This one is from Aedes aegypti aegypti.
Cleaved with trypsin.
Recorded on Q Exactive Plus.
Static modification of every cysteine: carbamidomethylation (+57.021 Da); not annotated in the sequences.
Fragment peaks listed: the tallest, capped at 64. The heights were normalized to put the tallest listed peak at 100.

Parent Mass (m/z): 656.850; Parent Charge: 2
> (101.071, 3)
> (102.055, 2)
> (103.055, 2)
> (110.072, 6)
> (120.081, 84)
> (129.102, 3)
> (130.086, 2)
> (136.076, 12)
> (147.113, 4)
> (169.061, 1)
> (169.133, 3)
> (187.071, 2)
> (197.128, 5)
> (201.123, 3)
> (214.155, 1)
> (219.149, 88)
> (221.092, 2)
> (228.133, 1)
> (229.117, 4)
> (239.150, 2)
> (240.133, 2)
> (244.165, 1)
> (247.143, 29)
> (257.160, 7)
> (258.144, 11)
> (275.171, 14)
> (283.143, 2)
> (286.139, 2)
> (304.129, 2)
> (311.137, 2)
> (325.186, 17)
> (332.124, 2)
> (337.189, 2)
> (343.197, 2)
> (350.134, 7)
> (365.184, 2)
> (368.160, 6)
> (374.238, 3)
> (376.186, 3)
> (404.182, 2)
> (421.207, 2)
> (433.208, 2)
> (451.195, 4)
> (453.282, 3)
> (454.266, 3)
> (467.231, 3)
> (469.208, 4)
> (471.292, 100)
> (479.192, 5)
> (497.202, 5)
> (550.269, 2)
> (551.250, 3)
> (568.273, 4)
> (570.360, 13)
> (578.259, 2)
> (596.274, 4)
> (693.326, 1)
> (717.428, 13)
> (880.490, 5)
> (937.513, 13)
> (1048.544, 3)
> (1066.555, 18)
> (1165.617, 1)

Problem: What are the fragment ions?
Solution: imm Q (101.071), imm E (102.055), imm F (120.081), y1-H2O (129.102), y1-NH3 (130.086), imm Y (136.076), y1 (147.113), int EG-H2O (169.061), int VP-CO (169.133), int EG (187.071), int VP (197.128), int VE-CO (201.123), a2 (219.149), int GY (221.092), int VQ (228.133), int VE (229.117), b2 (247.143), y2-H2O (257.160), y2-NH3 (258.144), y2 (275.171), int YF-CO (283.143), int VEG (286.139), int YF (311.137), int PVQ (325.186), int EGY-H2O (332.124), int EGY (350.134), int GYF (368.160), y3 (374.238), b3 (376.186), b4 (433.208), y4-H2O (453.282), y4-NH3 (454.266), int GYFV (467.231), y4 (471.292), int EGYF (497.202), a5 (568.273), y5 (570.360), b5-H2O (578.259), b5 (596.274), y6 (717.428), y7 (880.490), y8 (937.513), y9-H2O (1048.544), y9 (1066.555), y10 (1165.617)

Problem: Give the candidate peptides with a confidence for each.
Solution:
- FVEGYFVPVQK (confidence 99%)